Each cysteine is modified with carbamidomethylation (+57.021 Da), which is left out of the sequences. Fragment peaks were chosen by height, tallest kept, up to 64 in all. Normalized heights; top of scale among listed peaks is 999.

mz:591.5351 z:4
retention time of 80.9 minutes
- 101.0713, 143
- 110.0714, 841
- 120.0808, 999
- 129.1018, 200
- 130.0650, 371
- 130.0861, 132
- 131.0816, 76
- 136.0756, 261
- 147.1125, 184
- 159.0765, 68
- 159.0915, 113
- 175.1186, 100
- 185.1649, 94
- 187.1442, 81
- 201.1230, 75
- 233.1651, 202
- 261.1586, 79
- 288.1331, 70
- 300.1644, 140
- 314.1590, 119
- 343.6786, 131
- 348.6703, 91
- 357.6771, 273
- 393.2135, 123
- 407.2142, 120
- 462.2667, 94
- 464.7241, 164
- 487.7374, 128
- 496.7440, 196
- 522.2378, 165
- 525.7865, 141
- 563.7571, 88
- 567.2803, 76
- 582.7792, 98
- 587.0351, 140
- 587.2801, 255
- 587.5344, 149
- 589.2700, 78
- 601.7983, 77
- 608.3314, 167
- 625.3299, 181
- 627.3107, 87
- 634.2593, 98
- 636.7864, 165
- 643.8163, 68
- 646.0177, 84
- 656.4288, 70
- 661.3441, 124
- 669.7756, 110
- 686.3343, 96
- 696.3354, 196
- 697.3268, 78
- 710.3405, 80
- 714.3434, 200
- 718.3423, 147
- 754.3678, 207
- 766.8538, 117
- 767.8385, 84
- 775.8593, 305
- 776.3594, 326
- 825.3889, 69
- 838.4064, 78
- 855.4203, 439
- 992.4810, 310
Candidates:
#1 HRFWSVDDTQVHTEYSSLR: 99%
Modifications: none
Theoretical neutral mass: 2362.1091 Da
Mass error: +0.9 ppm
Protein match: 4-hydroxyphenylpyruvate dioxygenase (HPD, P32754)
Species: Homo sapiens
Observed mass: 2362.111 Da
What each peak is: 101.0713: immonium Q | 110.0714: immonium H | 120.0808: immonium F | 136.0756: immonium Y | 159.0915: immonium W | 175.1186: y1 | 201.1230: internal-SL | 314.1590: b4 2+ | 348.6703: b5-H2O 2+ | 357.6771: b5 2+ | 407.2142: b6 2+ | 462.2667: y4 | 464.7241: b7 2+ | 487.7374: y8-H2O 2+ | 496.7440: y8 2+ | 522.2378: b8 2+ | 563.7571: b9-H2O 2+ | 587.0351: precursor-H2O 4+ | 587.2801: precursor-NH3 4+ | 587.5344: precursor-NH3 4+ isotope | 601.7983: y10-NH3 2+ | 625.3299: y5 | 627.3107: b4 | 636.7864: b10 2+ | 686.3343: b11 2+ | 696.3354: b5-H2O | 697.3268: b5-NH3 | 714.3434: b5 | 718.3423: y12 2+ | 754.3678: y6 | 766.8538: y13-H2O 2+ | 775.8593: y13 2+ | 776.3594: y13 2+ isotope | 825.3889: y14 2+ | 838.4064: y7-NH3 | 855.4203: y7 | 992.4810: y8

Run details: The biological material was derived from Homo sapiens. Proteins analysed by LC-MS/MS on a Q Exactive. Sample conditions: method: Q Exactive, LC-MS/MS. Peptide fragmentation: HCD.